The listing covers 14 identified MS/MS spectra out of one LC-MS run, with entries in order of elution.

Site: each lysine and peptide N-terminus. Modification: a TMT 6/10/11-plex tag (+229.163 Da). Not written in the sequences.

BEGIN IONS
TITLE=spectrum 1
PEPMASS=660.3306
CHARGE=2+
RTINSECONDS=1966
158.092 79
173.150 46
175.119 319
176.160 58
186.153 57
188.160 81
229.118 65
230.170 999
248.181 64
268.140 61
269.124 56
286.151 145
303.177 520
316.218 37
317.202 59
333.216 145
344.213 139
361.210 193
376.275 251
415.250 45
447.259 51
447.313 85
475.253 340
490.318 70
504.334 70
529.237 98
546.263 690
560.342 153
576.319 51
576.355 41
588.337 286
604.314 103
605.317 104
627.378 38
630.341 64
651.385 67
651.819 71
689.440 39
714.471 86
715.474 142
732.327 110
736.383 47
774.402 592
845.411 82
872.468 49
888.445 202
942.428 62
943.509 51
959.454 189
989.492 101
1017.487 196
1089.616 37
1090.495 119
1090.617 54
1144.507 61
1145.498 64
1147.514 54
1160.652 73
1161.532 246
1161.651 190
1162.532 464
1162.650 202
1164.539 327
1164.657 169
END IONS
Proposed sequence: MNLADNEQR 99%
Mods: only the fixed ones; Backbone bonds with an ion: 7 of 8; Organism: Drosophila melanogaster
Identified fragments: {"158.092": "y(1)-NH3", "175.119": "y(1)", "230.170": "cleaved tag", "286.151": "y(2)-NH3", "303.177": "y(2)", "333.216": "a(1)", "361.210": "b(1)", "447.259": "a(2)", "475.253": "b(2)", "529.237": "y(4)-NH3", "546.263": "y(4)", "560.342": "a(3)", "588.337": "b(3)", "651.819": "precursor-NH3(2+)", "732.327": "y(6)", "774.402": "b(5)", "845.411": "y(7)", "888.445": "b(6)", "942.428": "y(8)-NH3", "959.454": "y(8)", "989.492": "a(7)", "1017.487": "b(7)"}

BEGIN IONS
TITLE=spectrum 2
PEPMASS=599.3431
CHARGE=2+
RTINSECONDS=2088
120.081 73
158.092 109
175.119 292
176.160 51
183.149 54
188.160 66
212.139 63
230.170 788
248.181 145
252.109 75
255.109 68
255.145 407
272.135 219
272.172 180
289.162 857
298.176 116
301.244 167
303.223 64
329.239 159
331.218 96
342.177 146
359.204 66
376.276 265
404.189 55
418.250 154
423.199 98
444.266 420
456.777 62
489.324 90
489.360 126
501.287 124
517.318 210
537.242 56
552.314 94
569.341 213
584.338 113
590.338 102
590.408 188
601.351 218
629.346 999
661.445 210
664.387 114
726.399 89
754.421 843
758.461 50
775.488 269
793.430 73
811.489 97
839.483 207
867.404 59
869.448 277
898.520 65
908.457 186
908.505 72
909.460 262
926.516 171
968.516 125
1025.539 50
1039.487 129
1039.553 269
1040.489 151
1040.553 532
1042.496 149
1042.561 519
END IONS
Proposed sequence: VDGQPLSPR 99%
Mods: only the fixed ones; Backbone bonds with an ion: 8 of 8; Organism: Drosophila melanogaster
Identified fragments: {"158.092": "y(1)-NH3", "175.119": "y(1)", "230.170": "cleaved tag", "255.145": "y(2)-NH3", "272.172": "y(2)", "298.176": "int. PLS", "301.244": "a(1)", "329.239": "b(1)", "342.177": "y(3)-NH3", "359.204": "y(3)", "444.266": "b(2)", "501.287": "b(3)", "552.314": "y(5)-NH3", "569.341": "y(5)", "590.338": "precursor-H2O(2+)", "601.351": "a(4)", "629.346": "b(4)", "726.399": "b(5)", "754.421": "y(7)", "811.489": "a(6)", "839.483": "b(6)", "869.448": "y(8)", "898.520": "a(7)", "908.505": "b(7)-H2O", "926.516": "b(7)"}
Likely interfering peptide: TSVFEDNR (2+), giving y(2) 289.162, y(3) 404.189, b(2) 418.250, b(3) 517.318, b(4) 664.387, b(5) 793.430, b(6) 908.457

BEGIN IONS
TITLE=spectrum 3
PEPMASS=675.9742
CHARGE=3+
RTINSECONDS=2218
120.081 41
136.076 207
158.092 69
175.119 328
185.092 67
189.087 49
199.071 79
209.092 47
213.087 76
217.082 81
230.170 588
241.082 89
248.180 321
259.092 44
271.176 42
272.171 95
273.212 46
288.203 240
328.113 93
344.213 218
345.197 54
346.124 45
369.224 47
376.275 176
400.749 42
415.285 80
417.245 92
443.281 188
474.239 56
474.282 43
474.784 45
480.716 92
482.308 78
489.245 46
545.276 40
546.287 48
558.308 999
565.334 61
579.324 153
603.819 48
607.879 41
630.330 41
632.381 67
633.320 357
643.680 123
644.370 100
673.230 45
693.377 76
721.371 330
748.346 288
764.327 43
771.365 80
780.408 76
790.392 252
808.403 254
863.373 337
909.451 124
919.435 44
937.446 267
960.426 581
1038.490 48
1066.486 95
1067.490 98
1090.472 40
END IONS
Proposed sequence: NVDYSEEPDDSEELR 99%
Mods: only the fixed ones; Backbone bonds with an ion: 14 of 14; Organism: Drosophila melanogaster
Identified fragments: {"136.076": "immonium Y", "158.092": "y(1)-NH3", "175.119": "y(1)", "185.092": "int. PD-CO", "189.087": "int. SE-CO", "199.071": "int. SE-H2O", "213.087": "int. PD", "217.082": "int. SE", "230.170": "cleaved tag", "241.082": "int. EE-H2O", "259.092": "int. EE", "271.176": "y(2)-NH3", "288.203": "y(2)", "328.113": "int. PDD", "344.213": "b(1)", "346.124": "int. SEE", "415.285": "a(2)", "417.245": "y(3)", "443.281": "b(2)", "480.716": "y(8)(2+)", "546.287": "y(4)", "558.308": "b(3)", "633.320": "y(5)", "673.230": "int. PDDSEE", "693.377": "a(4)", "721.371": "b(4)", "748.346": "y(6)", "780.408": "a(5)", "790.392": "b(5)-H2O", "808.403": "b(5)", "863.373": "y(7)", "909.451": "a(6)", "919.435": "b(6)-H2O", "937.446": "b(6)", "960.426": "y(8)", "1038.490": "a(7)", "1066.486": "b(7)", "1067.490": "b(7) isotope"}

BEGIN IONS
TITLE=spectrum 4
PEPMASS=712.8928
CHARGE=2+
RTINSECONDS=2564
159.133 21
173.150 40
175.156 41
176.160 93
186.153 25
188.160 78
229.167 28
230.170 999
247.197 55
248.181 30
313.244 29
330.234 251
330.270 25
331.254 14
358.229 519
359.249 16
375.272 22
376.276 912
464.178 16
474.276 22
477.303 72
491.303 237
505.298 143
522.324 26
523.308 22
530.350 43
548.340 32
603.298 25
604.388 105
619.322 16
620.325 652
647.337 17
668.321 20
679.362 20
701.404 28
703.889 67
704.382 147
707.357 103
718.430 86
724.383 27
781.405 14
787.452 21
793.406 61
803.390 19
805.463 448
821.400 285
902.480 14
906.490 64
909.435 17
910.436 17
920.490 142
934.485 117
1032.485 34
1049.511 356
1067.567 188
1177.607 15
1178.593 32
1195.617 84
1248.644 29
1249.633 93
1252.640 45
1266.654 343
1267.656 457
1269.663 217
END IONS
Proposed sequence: QFDSNIDK 99%
Mods: only the fixed ones; Backbone bonds with an ion: 7 of 7; Organism: Drosophila melanogaster
Identified fragments: {"230.170": "cleaved tag", "330.234": "a(1)", "358.229": "b(1)", "359.249": "y(1)-NH3", "376.276": "y(1)", "464.178": "int. FDSN", "474.276": "y(2)-NH3", "477.303": "a(2)", "491.303": "y(2)", "505.298": "b(2)", "603.298": "b(3)-NH3", "604.388": "y(3)", "620.325": "b(3)", "679.362": "a(4)", "701.404": "y(4)-NH3", "703.889": "precursor-H2O(2+)", "704.382": "precursor-NH3(2+)", "707.357": "b(4)", "718.430": "y(4)", "787.452": "y(5)-H2O", "793.406": "a(5)", "803.390": "b(5)-H2O", "805.463": "y(5)", "821.400": "b(5)", "902.480": "y(6)-H2O", "906.490": "a(6)", "920.490": "y(6)", "934.485": "b(6)", "1032.485": "b(7)-NH3", "1049.511": "b(7)", "1067.567": "y(7)"}

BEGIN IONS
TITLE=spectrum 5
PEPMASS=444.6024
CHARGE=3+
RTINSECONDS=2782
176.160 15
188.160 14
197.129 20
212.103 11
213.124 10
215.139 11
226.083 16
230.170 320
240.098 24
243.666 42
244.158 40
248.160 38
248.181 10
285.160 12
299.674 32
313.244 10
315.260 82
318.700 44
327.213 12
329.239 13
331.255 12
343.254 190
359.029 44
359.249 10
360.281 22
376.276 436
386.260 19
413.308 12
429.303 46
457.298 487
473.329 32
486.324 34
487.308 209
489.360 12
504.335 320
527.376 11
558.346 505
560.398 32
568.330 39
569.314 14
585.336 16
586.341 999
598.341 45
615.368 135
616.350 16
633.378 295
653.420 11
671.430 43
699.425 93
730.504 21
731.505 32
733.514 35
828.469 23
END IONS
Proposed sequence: INEIEQK 99%
Mods: only the fixed ones; Backbone bonds with an ion: 6 of 6; Organism: Drosophila melanogaster
Identified fragments: {"230.170": "cleaved tag", "244.158": "y(2)-NH3(2+)", "315.260": "a(1)", "343.254": "b(1)", "359.249": "y(1)-NH3", "376.276": "y(1)", "429.303": "a(2)", "457.298": "b(2)", "486.324": "y(2)-H2O", "487.308": "y(2)-NH3", "504.335": "y(2)", "558.346": "a(3)", "568.330": "b(3)-H2O", "569.314": "b(3)-NH3", "586.341": "b(3)", "615.368": "y(3)-H2O", "616.350": "y(3)-NH3", "633.378": "y(3)", "671.430": "a(4)", "699.425": "b(4)", "828.469": "b(5)"}

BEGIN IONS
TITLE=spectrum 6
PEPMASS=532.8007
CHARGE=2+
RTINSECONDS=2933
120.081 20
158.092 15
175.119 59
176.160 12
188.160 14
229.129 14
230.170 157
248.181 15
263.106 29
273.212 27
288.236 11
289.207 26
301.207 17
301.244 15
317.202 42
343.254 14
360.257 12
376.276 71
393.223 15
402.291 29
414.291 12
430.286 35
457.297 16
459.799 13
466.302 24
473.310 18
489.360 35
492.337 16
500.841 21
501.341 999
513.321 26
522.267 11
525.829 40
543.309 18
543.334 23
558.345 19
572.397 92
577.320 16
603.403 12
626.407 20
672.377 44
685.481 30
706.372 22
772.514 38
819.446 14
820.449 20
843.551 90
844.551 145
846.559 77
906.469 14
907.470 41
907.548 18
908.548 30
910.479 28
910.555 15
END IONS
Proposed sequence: ALEEFAR 90%
Mods: only the fixed ones; Backbone bonds with an ion: 6 of 6; Organism: Drosophila melanogaster
Identified fragments: {"120.081": "immonium F", "158.092": "y(1)-NH3", "175.119": "y(1)", "229.129": "y(2)-NH3", "230.170": "cleaved tag", "273.212": "a(1)", "301.207": "b(1)", "393.223": "y(3)", "414.291": "b(2)", "522.267": "y(4)", "543.334": "b(3)", "672.377": "b(4)", "819.446": "b(5)"}

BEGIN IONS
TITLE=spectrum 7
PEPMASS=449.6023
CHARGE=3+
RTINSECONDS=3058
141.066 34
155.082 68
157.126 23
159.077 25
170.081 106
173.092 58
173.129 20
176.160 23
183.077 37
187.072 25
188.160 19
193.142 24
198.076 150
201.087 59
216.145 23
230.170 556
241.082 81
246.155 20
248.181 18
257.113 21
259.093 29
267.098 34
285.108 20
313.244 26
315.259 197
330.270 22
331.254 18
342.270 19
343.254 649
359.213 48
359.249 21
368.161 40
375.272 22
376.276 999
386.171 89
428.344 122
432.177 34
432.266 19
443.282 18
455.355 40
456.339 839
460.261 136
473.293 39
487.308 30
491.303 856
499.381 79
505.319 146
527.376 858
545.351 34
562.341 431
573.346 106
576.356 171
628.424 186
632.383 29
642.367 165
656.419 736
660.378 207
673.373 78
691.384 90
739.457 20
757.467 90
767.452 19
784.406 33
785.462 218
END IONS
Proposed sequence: LIAEEADK 99%
Mods: only the fixed ones; Backbone bonds with an ion: 7 of 7
Identified fragments: {"159.077": "int. AD-CO", "173.092": "int. AE-CO", "183.077": "int. AE-H2O", "187.072": "int. AD", "201.087": "int. AE", "230.170": "cleaved tag", "241.082": "int. EE-H2O", "246.155": "y(2)(2+)", "259.093": "int. EE", "315.259": "a(1)", "343.254": "b(1)", "359.249": "y(1)-NH3", "376.276": "y(1)", "428.344": "a(2)", "456.339": "b(2)", "473.293": "y(2)-H2O", "491.303": "y(2)", "499.381": "a(3)", "527.376": "b(3)", "562.341": "y(3)", "628.424": "a(4)", "656.419": "b(4)", "673.373": "y(4)-H2O", "691.384": "y(4)", "757.467": "a(5)", "767.452": "b(5)-H2O", "785.462": "b(5)"}

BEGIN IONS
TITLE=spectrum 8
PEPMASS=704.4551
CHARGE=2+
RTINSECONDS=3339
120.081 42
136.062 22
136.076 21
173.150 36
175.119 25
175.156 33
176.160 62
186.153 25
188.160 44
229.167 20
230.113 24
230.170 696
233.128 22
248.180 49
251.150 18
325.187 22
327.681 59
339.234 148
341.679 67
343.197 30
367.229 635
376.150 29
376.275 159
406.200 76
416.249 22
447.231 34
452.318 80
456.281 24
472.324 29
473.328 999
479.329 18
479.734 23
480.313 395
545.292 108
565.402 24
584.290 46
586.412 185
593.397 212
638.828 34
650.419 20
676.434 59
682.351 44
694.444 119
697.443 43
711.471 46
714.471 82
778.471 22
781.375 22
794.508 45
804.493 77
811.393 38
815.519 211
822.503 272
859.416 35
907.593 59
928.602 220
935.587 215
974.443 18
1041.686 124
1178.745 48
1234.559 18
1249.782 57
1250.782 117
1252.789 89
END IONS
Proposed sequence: HILTQLPK 99%
Mods: only the fixed ones; Backbone bonds with an ion: 7 of 7; Organism: Drosophila melanogaster
Identified fragments: {"230.113": "int. TQ", "230.170": "cleaved tag", "325.187": "int. LTQ-H2O", "339.234": "a(1)", "343.197": "int. LTQ", "367.229": "b(1)", "376.275": "y(1)", "452.318": "a(2)", "456.281": "int. ILTQ", "473.328": "y(2)", "480.313": "b(2)", "565.402": "a(3)", "586.412": "y(3)", "593.397": "b(3)", "676.434": "b(4)-H2O", "694.444": "b(4)", "697.443": "y(4)-NH3", "714.471": "y(4)", "794.508": "a(5)", "804.493": "b(5)-H2O", "815.519": "y(5)", "822.503": "b(5)", "907.593": "a(6)", "928.602": "y(6)", "935.587": "b(6)", "1041.686": "y(7)"}

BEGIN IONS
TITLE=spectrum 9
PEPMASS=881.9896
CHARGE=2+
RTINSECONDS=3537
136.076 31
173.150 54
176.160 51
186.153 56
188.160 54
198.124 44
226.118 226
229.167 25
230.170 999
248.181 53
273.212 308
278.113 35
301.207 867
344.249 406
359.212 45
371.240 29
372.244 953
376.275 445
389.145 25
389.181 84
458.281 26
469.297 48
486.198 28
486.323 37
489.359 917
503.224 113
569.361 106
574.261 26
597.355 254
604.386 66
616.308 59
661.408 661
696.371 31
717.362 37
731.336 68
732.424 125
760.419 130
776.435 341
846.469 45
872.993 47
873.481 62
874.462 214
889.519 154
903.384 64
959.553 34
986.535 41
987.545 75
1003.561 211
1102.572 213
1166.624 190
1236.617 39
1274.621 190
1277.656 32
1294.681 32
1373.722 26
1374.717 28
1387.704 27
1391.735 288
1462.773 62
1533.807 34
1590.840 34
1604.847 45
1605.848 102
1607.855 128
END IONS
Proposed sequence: AAPQYNIDGDLK 99%
Mods: only the fixed ones; Backbone bonds with an ion: 11 of 11; Organism: Drosophila melanogaster
Identified fragments: {"136.076": "immonium Y", "198.124": "int. PQ-CO", "226.118": "int. PQ", "230.170": "cleaved tag", "273.212": "a(1)", "278.113": "int. YN", "301.207": "b(1)", "344.249": "a(2)", "372.244": "b(2)", "376.275": "y(1)", "389.181": "int. PQY", "469.297": "b(3)", "489.359": "y(2)", "503.224": "int. PQYN", "569.361": "a(4)", "597.355": "b(4)", "604.386": "y(3)", "616.308": "int. PQYNI", "661.408": "y(4)", "696.371": "y(10)(2+)", "731.336": "int. PQYNID", "732.424": "a(5)", "760.419": "b(5)", "776.435": "y(5)", "846.469": "a(6)", "872.993": "precursor-H2O(2+)", "873.481": "precursor-NH3(2+)", "874.462": "b(6)", "889.519": "y(6)", "959.553": "a(7)", "986.535": "y(7)-NH3", "987.545": "b(7)", "1003.561": "y(7)", "1102.572": "b(8)", "1166.624": "y(8)", "1274.621": "b(10)", "1277.656": "y(9)-NH3", "1294.681": "y(9)", "1373.722": "y(10)-H2O", "1374.717": "y(10)-NH3", "1387.704": "b(11)", "1391.735": "y(10)", "1462.773": "y(11)"}

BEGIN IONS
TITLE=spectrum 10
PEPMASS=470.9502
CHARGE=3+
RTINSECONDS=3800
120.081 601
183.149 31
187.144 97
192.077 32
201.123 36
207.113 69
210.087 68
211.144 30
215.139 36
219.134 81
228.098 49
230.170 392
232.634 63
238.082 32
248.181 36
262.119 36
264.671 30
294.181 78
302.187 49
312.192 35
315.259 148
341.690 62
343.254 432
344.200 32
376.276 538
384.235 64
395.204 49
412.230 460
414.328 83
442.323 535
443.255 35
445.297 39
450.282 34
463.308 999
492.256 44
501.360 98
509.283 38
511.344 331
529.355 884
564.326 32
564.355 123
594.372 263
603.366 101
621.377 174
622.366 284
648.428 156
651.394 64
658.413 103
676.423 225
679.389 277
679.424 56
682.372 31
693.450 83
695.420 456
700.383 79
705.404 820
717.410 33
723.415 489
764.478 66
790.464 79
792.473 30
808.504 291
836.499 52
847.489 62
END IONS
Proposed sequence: LVSFNGTSK 99%
Mods: only the fixed ones; Backbone bonds with an ion: 8 of 8; Organism: Drosophila melanogaster
Identified fragments: {"120.081": "immonium F", "230.170": "cleaved tag", "262.119": "int. FN", "302.187": "y(4)-H2O(2+)", "315.259": "a(1)", "343.254": "b(1)", "376.276": "y(1)", "414.328": "a(2)", "442.323": "b(2)", "445.297": "y(2)-H2O", "463.308": "y(2)", "501.360": "a(3)", "511.344": "b(3)-H2O", "529.355": "b(3)", "564.355": "y(3)", "603.366": "y(4)-H2O", "621.377": "y(4)", "648.428": "a(4)", "658.413": "b(4)-H2O", "676.423": "b(4)", "717.410": "y(5)-H2O", "790.464": "b(5)", "847.489": "b(6)"}

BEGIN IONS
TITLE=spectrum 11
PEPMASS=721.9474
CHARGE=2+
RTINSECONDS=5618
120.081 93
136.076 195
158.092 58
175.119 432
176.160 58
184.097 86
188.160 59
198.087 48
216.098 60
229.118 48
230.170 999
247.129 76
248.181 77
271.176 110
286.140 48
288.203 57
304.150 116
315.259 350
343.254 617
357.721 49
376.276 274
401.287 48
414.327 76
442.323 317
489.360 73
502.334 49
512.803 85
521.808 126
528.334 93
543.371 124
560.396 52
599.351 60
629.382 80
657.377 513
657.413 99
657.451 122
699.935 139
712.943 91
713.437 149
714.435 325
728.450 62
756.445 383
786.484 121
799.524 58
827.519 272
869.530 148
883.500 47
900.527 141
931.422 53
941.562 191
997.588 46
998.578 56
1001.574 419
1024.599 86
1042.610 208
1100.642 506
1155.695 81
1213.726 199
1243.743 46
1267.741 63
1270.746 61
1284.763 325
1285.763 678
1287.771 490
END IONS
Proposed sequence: LVTNGLNTILR 99%
Mods: only the fixed ones; Backbone bonds with an ion: 10 of 10
Identified fragments: {"158.092": "y(1)-NH3", "175.119": "y(1)", "198.087": "int. TN-H2O", "216.098": "int. TN", "230.170": "cleaved tag", "271.176": "y(2)-NH3", "288.203": "y(2)", "315.259": "a(1)", "343.254": "b(1)", "401.287": "y(3)", "414.327": "a(2)", "442.323": "b(2)", "502.334": "y(4)", "543.371": "b(3)", "599.351": "y(5)-NH3", "657.413": "b(4)", "712.943": "precursor-H2O(2+)", "713.437": "precursor-NH3(2+)", "714.435": "b(5)", "786.484": "y(7)", "799.524": "a(6)", "827.519": "b(6)", "883.500": "y(8)-NH3", "900.527": "y(8)", "941.562": "b(7)", "1001.574": "y(9)", "1024.599": "b(8)-H2O", "1042.610": "b(8)", "1100.642": "y(10)", "1155.695": "b(9)"}

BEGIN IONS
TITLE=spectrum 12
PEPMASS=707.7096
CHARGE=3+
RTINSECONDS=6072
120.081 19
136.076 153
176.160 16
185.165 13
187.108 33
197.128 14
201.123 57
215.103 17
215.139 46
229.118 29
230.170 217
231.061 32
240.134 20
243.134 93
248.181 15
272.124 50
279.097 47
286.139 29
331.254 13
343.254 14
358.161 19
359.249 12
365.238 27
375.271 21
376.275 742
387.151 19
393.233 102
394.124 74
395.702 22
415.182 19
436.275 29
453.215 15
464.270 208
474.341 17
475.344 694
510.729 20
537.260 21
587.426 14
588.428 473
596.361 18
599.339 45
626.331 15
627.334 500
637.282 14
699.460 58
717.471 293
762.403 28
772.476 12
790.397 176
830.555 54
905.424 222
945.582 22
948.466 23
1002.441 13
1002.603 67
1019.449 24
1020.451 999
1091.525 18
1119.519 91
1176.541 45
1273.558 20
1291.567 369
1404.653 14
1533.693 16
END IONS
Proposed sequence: YAYYDDVGDLELVK 99%
Mods: only the fixed ones; Backbone bonds with an ion: 13 of 13
Identified fragments: {"136.076": "immonium Y", "187.108": "int. DV-CO", "201.123": "int. DL-CO", "215.103": "int. DV", "215.139": "int. LE-CO", "229.118": "int. DL", "230.170": "cleaved tag", "231.061": "int. DD", "243.134": "int. LE", "272.124": "int. DVG", "279.097": "int. YD", "286.139": "int. GDL", "358.161": "int. DLE", "359.249": "y(1)-NH3", "365.238": "a(1)", "376.275": "y(1)", "387.151": "int. DDVG", "393.233": "b(1)", "394.124": "int. YDD", "415.182": "int. GDLE", "436.275": "a(2)", "464.270": "b(2)", "475.344": "y(2)", "588.428": "y(3)", "599.339": "a(3)", "627.334": "b(3)", "699.460": "y(4)-H2O", "717.471": "y(4)", "762.403": "a(4)", "790.397": "b(4)", "830.555": "y(5)", "905.424": "b(5)", "945.582": "y(6)", "1002.441": "b(6)-H2O", "1002.603": "y(7)", "1020.451": "b(6)", "1091.525": "a(7)", "1119.519": "b(7)", "1176.541": "b(8)", "1273.558": "b(9)-H2O", "1291.567": "b(9)", "1404.653": "b(10)", "1533.693": "b(11)"}

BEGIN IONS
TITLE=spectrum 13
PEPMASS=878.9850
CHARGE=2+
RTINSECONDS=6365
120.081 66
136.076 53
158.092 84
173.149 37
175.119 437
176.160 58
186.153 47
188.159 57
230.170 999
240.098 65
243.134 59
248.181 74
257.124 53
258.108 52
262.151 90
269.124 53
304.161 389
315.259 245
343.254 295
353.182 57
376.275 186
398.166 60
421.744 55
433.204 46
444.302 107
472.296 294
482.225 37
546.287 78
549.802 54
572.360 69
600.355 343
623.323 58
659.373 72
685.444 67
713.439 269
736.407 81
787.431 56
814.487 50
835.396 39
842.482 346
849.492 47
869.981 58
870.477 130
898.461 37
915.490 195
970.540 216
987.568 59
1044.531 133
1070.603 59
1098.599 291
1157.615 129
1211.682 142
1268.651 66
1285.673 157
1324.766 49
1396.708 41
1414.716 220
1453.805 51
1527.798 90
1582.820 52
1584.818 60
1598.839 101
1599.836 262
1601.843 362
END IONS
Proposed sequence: LEQLEQQLLEER 99%
Mods: only the fixed ones; Backbone bonds with an ion: 11 of 11; Organism: Drosophila melanogaster
Identified fragments: {"158.092": "y(1)-NH3", "175.119": "y(1)", "230.170": "cleaved tag", "240.098": "int. EQ-H2O", "243.134": "int. LE", "257.124": "int. QQ", "258.108": "int. EQ", "304.161": "y(2)", "315.259": "a(1)", "343.254": "b(1)", "433.204": "y(3)", "444.302": "a(2)", "472.296": "b(2)", "546.287": "y(4)", "572.360": "a(3)", "600.355": "b(3)", "659.373": "y(5)", "685.444": "a(4)", "713.439": "b(4)", "787.431": "y(6)", "814.487": "a(5)", "842.482": "b(5)", "869.981": "precursor-H2O(2+)", "870.477": "precursor-NH3(2+)", "898.461": "y(7)-NH3", "915.490": "y(7)", "970.540": "b(6)", "1044.531": "y(8)", "1070.603": "a(7)", "1098.599": "b(7)", "1157.615": "y(9)", "1211.682": "b(8)", "1268.651": "y(10)-NH3", "1285.673": "y(10)", "1324.766": "b(9)", "1396.708": "y(11)-H2O", "1414.716": "y(11)", "1453.805": "b(10)"}

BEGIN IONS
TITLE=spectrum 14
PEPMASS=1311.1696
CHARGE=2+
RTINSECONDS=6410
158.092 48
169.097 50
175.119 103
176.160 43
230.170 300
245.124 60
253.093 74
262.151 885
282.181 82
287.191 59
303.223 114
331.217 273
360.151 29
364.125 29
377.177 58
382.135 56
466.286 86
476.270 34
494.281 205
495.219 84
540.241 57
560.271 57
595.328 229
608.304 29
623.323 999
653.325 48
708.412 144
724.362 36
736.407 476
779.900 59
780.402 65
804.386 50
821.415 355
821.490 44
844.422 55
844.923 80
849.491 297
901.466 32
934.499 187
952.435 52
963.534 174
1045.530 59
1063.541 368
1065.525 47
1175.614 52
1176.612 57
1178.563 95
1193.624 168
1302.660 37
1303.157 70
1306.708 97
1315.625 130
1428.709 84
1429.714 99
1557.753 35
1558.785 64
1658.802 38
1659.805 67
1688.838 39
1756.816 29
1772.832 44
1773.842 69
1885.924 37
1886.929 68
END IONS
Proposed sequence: TYEILNTELHDELPALYDSR 99%
Mods: only the fixed ones; Backbone bonds with an ion: 19 of 19; Organism: Drosophila melanogaster
Identified fragments: {"158.092": "y(1)-NH3", "169.097": "int. PA", "175.119": "y(1)", "230.170": "cleaved tag", "245.124": "y(2)-NH3", "253.093": "int. HD", "262.151": "y(2)", "282.181": "int. LPA", "303.223": "a(1)", "331.217": "b(1)", "360.151": "y(3)-NH3", "364.125": "int. HDE-H2O", "377.177": "y(3)", "382.135": "int. HDE", "466.286": "a(2)", "476.270": "b(2)-H2O", "494.281": "b(2)", "495.219": "int. ELHD", "540.241": "y(4)", "560.271": "int. PALYD", "595.328": "a(3)", "623.323": "b(3)", "653.325": "y(5)", "708.412": "a(4)", "724.362": "y(6)", "736.407": "b(4)", "779.900": "b(11)(2+)", "780.402": "b(11)(2+) isotope", "804.386": "y(7)-NH3", "821.415": "y(7)", "821.490": "a(5)", "844.422": "b(12)(2+)", "844.923": "b(12)(2+) isotope", "849.491": "b(5)", "934.499": "y(8)", "963.534": "b(6)", "1045.530": "y(9)-H2O", "1063.541": "y(9)", "1175.614": "b(8)-H2O", "1176.612": "b(8)-H2O isotope", "1178.563": "y(10)", "1193.624": "b(8)", "1302.660": "precursor-NH3(2+)", "1303.157": "precursor-NH3(2+) isotope", "1306.708": "b(9)", "1315.625": "y(11)", "1428.709": "y(12)", "1429.714": "y(12) isotope", "1557.753": "y(13)", "1558.785": "b(11)", "1658.802": "y(14)", "1659.805": "y(14) isotope", "1772.832": "y(15)", "1773.842": "y(15) isotope", "1885.924": "y(16)", "1886.929": "y(16) isotope"}

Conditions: The sample is from Drosophila melanogaster. The protein sample was treated with trypsin for digestion. Tandem mass spectra were obtained on Orbitrap Fusion by means of HCD fragmentation.